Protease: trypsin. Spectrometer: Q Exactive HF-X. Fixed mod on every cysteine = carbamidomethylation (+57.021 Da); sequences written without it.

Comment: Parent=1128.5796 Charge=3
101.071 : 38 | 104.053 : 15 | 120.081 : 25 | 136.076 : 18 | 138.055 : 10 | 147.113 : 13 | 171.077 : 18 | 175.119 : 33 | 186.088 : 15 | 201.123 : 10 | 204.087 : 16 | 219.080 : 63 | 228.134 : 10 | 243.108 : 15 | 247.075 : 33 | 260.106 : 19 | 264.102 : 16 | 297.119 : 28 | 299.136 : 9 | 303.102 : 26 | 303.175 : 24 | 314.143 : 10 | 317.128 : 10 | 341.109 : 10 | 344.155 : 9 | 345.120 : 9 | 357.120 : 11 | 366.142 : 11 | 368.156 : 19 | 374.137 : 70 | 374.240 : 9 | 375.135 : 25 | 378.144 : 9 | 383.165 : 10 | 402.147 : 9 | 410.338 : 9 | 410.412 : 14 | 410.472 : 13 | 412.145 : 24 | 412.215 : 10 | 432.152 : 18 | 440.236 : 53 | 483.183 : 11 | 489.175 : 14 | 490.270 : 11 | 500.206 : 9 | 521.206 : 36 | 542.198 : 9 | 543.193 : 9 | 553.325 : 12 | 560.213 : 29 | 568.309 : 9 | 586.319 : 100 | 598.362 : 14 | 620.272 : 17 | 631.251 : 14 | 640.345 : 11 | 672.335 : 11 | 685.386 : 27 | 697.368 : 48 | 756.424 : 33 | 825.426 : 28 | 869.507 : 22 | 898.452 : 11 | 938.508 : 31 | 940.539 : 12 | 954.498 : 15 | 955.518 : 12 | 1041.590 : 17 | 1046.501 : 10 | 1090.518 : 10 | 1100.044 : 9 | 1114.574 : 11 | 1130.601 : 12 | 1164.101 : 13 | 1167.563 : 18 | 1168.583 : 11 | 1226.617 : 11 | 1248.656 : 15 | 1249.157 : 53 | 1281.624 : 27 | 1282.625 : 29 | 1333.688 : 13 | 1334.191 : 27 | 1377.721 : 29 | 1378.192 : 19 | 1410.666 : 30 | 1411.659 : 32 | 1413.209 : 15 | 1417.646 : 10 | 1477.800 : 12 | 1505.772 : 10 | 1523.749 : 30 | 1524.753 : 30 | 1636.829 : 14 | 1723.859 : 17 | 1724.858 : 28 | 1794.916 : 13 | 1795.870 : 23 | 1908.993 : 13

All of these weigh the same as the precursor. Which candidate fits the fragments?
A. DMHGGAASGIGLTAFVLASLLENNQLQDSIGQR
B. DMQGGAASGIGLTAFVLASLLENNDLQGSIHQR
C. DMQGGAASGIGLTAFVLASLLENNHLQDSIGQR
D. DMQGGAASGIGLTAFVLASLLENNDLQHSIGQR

The answer is B. Match counts for b and y ions: 3 for A, 23 for B, 17 for C and 20 for D.

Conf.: 90%
Matched peaks: [(175.119, "y1 +R"), (303.175, "y2 +Q"), (440.236, "y3 +H"), (553.325, "y4 +I"), (640.345, "y5 +S"), (697.368, "y6 +G"), (825.426, "y7 +Q"), (938.508, "y8 +L"), (1167.563, "y10 +ND"), (1281.624, "y11 +N"), (1410.666, "y12 +E"), (1523.749, "y13 +L"), (1636.829, "y14 +L"), (1723.859, "y15 +S"), (1794.916, "y16 +A"), (954.498, "y17++ +L"), (1248.656, "y23++"), (247.075, "b2 +DM"), (375.135, "b3 +Q"), (432.152, "b4 +G"), (489.175, "b5 +G"), (560.213, "b6 +A"), (631.251, "b7 +A"), (357.120, "b3-H2O"), (542.198, "b6-H2O"), (543.193, "b6-NH3"), (219.080, "a2"), (186.088, "internal GGA"), (228.134, "internal GIG"), (243.108, "internal QGG"), (314.143, "internal QGGA"), (317.128, "internal MQG"), (101.071, "imm. Q"), (104.053, "imm. M"), (120.081, "imm. F"), (1282.625, "y11 iso1"), (1411.659, "y12 iso1"), (1524.753, "y13 iso1"), (1724.858, "y15 iso1")]